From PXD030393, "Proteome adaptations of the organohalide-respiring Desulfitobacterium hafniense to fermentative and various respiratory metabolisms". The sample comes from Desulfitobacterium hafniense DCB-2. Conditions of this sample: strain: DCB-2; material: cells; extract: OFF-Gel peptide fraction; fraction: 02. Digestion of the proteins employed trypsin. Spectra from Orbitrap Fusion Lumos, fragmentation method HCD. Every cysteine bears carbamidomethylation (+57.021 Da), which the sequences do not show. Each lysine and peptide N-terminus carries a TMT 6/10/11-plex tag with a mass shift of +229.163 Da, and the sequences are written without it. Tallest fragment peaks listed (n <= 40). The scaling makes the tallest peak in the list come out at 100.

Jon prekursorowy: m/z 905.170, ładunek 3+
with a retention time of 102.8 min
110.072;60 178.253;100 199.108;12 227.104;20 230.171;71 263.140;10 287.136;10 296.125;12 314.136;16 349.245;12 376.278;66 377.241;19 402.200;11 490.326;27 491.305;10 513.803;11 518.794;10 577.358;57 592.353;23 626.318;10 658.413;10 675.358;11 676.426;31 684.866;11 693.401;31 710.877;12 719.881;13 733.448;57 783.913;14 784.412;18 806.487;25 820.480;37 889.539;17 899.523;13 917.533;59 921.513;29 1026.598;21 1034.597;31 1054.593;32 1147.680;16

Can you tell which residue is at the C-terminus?
K, lysine.

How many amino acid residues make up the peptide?
Number of residues: 21.

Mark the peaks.
376.278 [y1+ +K], 491.305 [y2+ +D], 592.353 [y3+ +T], 693.401 [y4+ +T], 806.487 [y5+ +L], 921.513 [y6+ +D], 1034.597 [y7+ +I], 1147.680 [y8+ +L], 377.241 [b1+ +F], 490.326 [b2+ +L], 577.358 [b3+ +S], 676.426 [b4+ +V], 733.448 [b5+ +G], 917.533 [b7+ +PS], 1054.593 [b8+ +H], 719.881 [b12++], 783.913 [b13++ +Q], 658.413 [b4-H2O+], 899.523 [b7-H2O+], 518.794 [b8-H2O++], 675.358 [b11-H2O++], 710.877 [b12-H2O++], 349.245 [a1+], 889.539 [a7+], 1026.598 [a8+], 199.108 [int. PE-CO], 227.104 [int. PE], 287.136 [int. SAQ], 296.125 [int. PES-H2O], 314.136 [int. PES], 626.318 [int. PESAQL], 110.072 [imm H], 230.171 [whole tag], 784.412 [b13++ 13C]

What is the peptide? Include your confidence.
FLSVGPSHPESAQLIDLTTDK
Match confidence: 99%
Could also be: n/a

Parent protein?
Nitrous-oxide reductase (Dhaf_0209, B8FZJ4), residues 461 to 481.

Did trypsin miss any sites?
Zero.

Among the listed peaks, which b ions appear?
b1, b2, b3, b4, b5, b7, b8, b12 and b13.